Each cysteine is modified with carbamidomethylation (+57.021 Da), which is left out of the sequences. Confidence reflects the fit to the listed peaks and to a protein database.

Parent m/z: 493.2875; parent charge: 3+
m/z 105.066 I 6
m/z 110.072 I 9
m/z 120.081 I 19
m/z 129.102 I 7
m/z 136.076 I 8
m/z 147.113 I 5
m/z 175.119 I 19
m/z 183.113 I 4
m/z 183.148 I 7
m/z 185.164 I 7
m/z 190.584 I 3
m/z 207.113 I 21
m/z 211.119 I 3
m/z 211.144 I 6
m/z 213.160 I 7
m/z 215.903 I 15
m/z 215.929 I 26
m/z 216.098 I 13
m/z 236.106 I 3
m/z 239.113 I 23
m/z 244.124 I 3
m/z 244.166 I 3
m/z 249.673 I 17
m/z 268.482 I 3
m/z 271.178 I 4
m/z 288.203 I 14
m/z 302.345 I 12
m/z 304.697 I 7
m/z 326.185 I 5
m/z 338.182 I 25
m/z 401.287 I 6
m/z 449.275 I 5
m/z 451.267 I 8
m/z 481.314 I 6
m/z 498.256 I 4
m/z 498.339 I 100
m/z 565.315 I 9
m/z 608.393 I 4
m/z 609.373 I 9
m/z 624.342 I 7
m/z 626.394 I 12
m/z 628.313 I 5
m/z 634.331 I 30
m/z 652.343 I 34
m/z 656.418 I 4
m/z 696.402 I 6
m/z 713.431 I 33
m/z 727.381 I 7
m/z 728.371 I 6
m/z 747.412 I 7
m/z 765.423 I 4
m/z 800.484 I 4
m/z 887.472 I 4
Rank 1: THVLGGSISQPIIR, weak, 50%; THVLGGSISQPILR, weak, 50%
Mass alone cannot separate the I and L versions.
Identified fragments (best match):
  175.119 y(1) +R
  288.203 y(2) +I
  401.287 y(3) +I
  498.339 y(4) +P
  249.673 y(4)^2
  626.394 y(5) +Q
  713.431 y(6) +S
  239.113 b(2) +TH
  338.182 b(3) +V
  451.267 b(4) +L
  565.315 b(6) +GG
  652.343 b(7) +S
  765.423 b(8) +I
  271.178 y(2)-NH3
  481.314 y(4)-NH3
  609.373 y(5)-NH3
  696.402 y(6)-NH3
  634.331 b(7)-H2O
  747.412 b(8)-H2O
  211.119 a(2)
  624.342 a(7)
  183.148 internal PI-CO
  185.164 internal VL-CO
  211.144 internal PI
  213.160 internal VL
  216.098 internal SQ
  110.072 imm(H)

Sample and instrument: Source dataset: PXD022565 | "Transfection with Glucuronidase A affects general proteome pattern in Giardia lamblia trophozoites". Sample organism: Giardia duodenalis assemblage B. Sample details: strain: WBC6; material: trophozoites; genotype: wild type (untransfected); medium: modified TYI-S-33. The digest was prepared with trypsin. Acquired on Q Exactive HF with HCD.